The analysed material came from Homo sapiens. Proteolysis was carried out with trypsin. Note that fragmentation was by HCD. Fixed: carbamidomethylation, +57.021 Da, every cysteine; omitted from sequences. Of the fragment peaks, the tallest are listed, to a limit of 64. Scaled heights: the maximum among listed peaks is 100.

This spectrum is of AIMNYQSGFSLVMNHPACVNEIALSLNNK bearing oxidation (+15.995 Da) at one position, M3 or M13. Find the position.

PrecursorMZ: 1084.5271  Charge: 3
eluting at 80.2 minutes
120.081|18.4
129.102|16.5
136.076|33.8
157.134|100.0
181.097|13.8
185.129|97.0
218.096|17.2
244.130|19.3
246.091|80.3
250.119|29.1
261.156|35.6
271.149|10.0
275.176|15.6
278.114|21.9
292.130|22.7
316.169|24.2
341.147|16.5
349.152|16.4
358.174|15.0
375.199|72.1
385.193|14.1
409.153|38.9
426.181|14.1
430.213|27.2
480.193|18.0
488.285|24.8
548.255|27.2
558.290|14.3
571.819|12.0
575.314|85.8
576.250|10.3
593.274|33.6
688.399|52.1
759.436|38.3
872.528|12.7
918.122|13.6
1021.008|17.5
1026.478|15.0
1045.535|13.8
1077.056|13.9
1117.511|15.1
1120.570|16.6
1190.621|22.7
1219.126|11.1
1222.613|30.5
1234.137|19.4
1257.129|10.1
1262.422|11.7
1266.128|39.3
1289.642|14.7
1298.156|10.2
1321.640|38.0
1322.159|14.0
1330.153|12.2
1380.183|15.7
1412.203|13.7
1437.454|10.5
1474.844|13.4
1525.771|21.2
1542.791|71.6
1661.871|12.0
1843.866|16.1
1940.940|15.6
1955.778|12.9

The peptide is AIMNYQSGFSLVM(ox)NHPACVNEIALSLNNK; the site is M13. M13 fits b5 at 593.274, y22++ at 1222.613 and y23++ at 1266.128; the alternative, M3, fails to.

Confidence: firm, 99%
Peak assignments: imm(F) (120.081), y1-H2O (129.102), imm(Y) (136.076), a2 (157.134), b2 (185.129), int MN-CO (218.096), y2-NH3 (244.130), int MN (246.091), int NY-CO (250.119), y2 (261.156), int NY (278.114), int YQ (292.130), b3 (316.169), y3-NH3 (358.174), y3 (375.199), int MNY (409.153), b4 (430.213), y4 (488.285), y5-NH3 (558.290), y5 (575.314), b5-NH3 (576.250), b5 (593.274), y6 (688.399), y7 (759.436), y8 (872.528), y19++ (1077.056), b20-NH3++ (1117.511), y20++ (1120.570), y22++ (1222.613), y23-H2O++ (1257.129), y23++ (1266.128), y24-CH4SO++ (1298.156), y24-NH3++ (1321.640), y24++ (1330.153), y14-NH3 (1525.771), y14 (1542.791), y17 (1940.940)